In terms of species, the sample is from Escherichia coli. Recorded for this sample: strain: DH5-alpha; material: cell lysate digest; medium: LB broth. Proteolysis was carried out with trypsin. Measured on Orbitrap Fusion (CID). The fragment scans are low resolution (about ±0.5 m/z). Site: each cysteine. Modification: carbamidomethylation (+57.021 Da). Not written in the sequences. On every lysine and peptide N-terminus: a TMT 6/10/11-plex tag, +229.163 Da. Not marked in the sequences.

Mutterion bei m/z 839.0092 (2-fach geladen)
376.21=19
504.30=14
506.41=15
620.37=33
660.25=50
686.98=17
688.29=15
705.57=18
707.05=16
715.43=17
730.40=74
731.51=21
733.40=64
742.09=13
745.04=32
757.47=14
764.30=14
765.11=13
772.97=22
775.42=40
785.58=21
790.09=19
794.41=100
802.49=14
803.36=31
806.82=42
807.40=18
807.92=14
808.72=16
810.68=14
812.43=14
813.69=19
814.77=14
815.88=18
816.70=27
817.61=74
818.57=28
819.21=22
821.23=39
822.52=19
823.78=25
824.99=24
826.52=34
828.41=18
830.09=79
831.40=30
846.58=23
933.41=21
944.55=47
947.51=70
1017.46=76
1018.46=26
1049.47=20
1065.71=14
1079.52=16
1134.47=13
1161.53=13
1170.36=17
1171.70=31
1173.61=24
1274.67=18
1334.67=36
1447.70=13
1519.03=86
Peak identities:
mz,ion
376.21,y1+ +K
504.30,y2+ +Q
730.40,y4+ +PE
831.40,y5+ +T
944.55,y6+ +L
1171.70,y8+ +NI
1334.67,y9+ +Y
506.41,b2+ +IY
620.37,b3+ +N
733.40,b4+ +I
846.58,b5+ +L
947.51,b6+ +T
1173.61,b8+ +PE
715.43,b4-H2O+
828.41,b5-H2O+
830.09,parent-H2O++
731.51,y4+ isotope
Proposed peptide: IYNILTPEQK
Confidence: 99%
Mods: only the fixed ones | Chemical formula: C72[13C]8H131N15[15N]2O21 | Calculated mass: 1675.9915 Da | Explained intensity: 33% | Bond coverage: 8 of 9 | Protein: Periplasmic chaperone Spy (spy, Q8XDZ4) | Protein's organism: Escherichia coli | Observed mass: 1676.004 Da